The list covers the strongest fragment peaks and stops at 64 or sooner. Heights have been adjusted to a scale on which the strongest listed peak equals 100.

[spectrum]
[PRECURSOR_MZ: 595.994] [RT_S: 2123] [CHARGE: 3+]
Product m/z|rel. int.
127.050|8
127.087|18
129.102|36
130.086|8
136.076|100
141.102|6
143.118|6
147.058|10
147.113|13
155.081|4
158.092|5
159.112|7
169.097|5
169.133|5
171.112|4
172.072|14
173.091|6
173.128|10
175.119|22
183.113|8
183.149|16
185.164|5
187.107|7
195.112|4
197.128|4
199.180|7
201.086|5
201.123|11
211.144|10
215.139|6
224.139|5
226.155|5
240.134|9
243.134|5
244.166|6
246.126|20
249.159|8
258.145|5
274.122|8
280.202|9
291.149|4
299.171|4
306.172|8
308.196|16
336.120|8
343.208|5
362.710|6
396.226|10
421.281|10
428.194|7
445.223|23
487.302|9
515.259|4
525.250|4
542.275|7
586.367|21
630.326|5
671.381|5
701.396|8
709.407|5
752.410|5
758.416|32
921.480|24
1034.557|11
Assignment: C[Carbamidomethyl]VK[Carbamidomethyl]PPIIYGDVSRPK, probability 40%; [Carbamidomethyl]-C[Carbamidomethyl]VKPPIIYGDVSRPK, probability 35%
The peaks do not settle the modification site.
Neutral mass: 1784.960 Da
Assigned peaks (top candidate):
| m/z | ion |
|---|---|
| 129.102 | y1-18 |
| 130.086 | y1-17 |
| 136.076 | Y immonium |
| 147.113 | y1 |
| 159.112 | internal VS-28 |
| 169.097 | internal VS-18 |
| 183.149 | internal PI-28 |
| 187.107 | internal VS |
| 195.112 | internal PP |
| 211.144 | internal PI |
| 226.155 | y2-18 |
| 244.166 | y2 |
| 308.196 | internal PPI |
| 336.120 | internal YGD |
| 343.208 | internal VSR |
| 421.281 | internal PPII |
| 428.194 | b3-17 |
| 445.223 | b3 |
| 487.302 | y4 |
| 525.250 | b4-17 |
| 542.275 | b4 |
| 586.367 | y5 |
| 671.381 | y12^2+ |
| 701.396 | y6 |
| 752.410 | b6 |
| 758.416 | y7 |
| 921.480 | y8 |
| 1034.557 | y9 |

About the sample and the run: Peptides were produced with trypsin as the protease. Fragmentation type: HCD.